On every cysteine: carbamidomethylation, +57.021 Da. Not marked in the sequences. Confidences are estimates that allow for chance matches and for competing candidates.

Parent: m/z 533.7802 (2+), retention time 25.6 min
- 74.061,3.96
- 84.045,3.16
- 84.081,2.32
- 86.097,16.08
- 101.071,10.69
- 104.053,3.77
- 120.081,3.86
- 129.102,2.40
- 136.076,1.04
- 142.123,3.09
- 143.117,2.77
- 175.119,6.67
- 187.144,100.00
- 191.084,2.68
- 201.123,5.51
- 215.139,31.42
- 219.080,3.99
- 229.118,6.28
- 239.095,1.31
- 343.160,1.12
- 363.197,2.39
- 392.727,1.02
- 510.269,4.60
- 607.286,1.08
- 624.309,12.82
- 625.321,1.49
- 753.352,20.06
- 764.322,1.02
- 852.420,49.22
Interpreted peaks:
175.119,y1 +R
363.197,y3 +ST
510.269,y4 +F
624.309,y5 +N
753.352,y6 +E
852.420,y7 +V
215.139,b2 +TI
607.286,y5-NH3
74.061,a1
187.144,a2
201.123,internal-VE-CO
229.118,internal-VE
343.160,internal-VEN
84.045,imm. E-H2O
86.097,imm. L/I
120.081,imm. F
Plausible peptides: {"TIVENFSTR": 0.99}
Intensity explained: 88%; Bond coverage: 6 of 8; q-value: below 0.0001; From protein: ATP-binding protein Uup (uup, Q45978); Observed mass: 1065.546 Da; Order taken from the database: T1-I2, S7-T8

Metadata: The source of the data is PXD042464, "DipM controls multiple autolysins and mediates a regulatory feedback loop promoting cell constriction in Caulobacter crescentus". The analysed material came from Caulobacter vibrioides. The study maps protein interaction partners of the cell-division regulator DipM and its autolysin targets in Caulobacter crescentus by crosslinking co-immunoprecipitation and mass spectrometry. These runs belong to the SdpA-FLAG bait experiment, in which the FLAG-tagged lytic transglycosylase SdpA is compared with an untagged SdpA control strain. Sample details: strain: NA1000 derivative; material: cells; extract: anti-FLAG co-immunoprecipitation after formaldehyde crosslinking. Digestion: trypsin. The fragmentation method was HCD, and the measurements were made on Q Exactive Plus.